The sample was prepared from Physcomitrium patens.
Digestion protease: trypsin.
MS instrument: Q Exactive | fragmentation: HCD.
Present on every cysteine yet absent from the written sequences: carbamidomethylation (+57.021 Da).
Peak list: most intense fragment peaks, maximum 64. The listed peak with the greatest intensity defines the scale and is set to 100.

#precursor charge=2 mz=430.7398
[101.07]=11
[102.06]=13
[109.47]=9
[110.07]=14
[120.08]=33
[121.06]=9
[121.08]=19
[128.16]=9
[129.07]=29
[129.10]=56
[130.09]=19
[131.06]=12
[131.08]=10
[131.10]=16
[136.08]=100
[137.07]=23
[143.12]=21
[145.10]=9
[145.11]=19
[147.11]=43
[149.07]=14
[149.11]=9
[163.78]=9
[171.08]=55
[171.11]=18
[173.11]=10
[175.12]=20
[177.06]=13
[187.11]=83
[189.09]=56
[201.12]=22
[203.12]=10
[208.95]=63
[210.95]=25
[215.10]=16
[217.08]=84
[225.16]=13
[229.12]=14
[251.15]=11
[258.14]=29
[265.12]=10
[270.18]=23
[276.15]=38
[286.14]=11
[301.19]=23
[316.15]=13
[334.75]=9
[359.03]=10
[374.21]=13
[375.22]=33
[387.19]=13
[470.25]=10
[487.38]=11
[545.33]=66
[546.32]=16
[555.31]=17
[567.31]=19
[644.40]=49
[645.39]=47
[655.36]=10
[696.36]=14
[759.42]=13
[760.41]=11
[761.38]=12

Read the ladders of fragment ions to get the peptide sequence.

With m/z 430.7398 and charge 2+, the precursor has a neutral mass of 859.465 Da.

y series, read from the C-terminus, starting from water plus a proton (19.018):
y1 147.11: +128.09 = K
y2 276.15: +129.04 = E
y3 375.22: +99.07 = V
y5 545.33: +170.11 = perhaps A + V, or G + L/I (order unknown)
y6 644.40: +99.07 = V
y7 759.42: +115.02 = D
The gap from the last y ion to the whole peptide (MH+) is 101.05, which corresponds to T

The b-ion series, read from the N-terminus, with a start of 1.007 (one proton):
b2 217.08: +216.07 = perhaps D + T, or E + S (order unknown)
b3 316.15: +99.07 = V
b4 387.19: +71.04 = A

Between the cleavages of b 387.19 and y 375.22, by the precursor mass: 99.07 = V

It matches TDVAVVEK, which is 859.465 Da by calculation.

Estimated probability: 0.99
Fragment assignments:
mz,ion
147.11,y(1)+ +K
276.15,y(2)+ +E
375.22,y(3)+ +V
545.33,y(5)+ +AV
644.40,y(6)+ +V
759.42,y(7)+ +D
217.08,b(2)+ +TD
316.15,b(3)+ +V
387.19,b(4)+ +A
129.10,y(1)-H2O+
130.09,y(1)-NH3+
258.14,y(2)-H2O+
696.36,b(7)-H2O+
189.09,a(2)+
270.18,int(VAV)
286.14,int(DVA)
102.06,immonium E